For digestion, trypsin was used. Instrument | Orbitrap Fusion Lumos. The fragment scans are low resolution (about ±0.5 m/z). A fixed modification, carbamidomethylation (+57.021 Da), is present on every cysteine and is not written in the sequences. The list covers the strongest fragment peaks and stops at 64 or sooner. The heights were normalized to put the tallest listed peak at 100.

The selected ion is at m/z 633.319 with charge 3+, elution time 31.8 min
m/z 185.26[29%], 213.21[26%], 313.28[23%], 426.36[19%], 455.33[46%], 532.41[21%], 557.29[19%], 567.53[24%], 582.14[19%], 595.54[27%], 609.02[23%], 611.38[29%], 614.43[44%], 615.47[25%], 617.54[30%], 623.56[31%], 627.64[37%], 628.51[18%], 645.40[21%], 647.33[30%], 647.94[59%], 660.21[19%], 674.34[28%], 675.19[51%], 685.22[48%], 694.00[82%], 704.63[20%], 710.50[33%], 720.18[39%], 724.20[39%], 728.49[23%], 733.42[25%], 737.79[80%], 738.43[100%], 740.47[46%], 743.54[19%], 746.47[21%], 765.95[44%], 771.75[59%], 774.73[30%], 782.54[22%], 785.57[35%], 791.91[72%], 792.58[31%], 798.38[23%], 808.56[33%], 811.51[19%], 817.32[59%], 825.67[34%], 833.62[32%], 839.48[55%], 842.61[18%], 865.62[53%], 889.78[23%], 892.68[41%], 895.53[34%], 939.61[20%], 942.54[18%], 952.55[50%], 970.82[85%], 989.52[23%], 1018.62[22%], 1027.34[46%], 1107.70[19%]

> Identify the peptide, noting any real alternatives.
{"APFPVPYHGVSEEEALR": 0.99}

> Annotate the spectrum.
ion	m/z
b(8)++	455.33
y(5)	617.54
parent-H2O+++	627.64
y(11)++	645.40
y(12)++	694.00
y(13)++	743.54
y(6)	746.47
y(14)++	791.91
y(7)	833.62
y(15)++	865.62
y(9)	989.52

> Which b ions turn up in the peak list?
b8.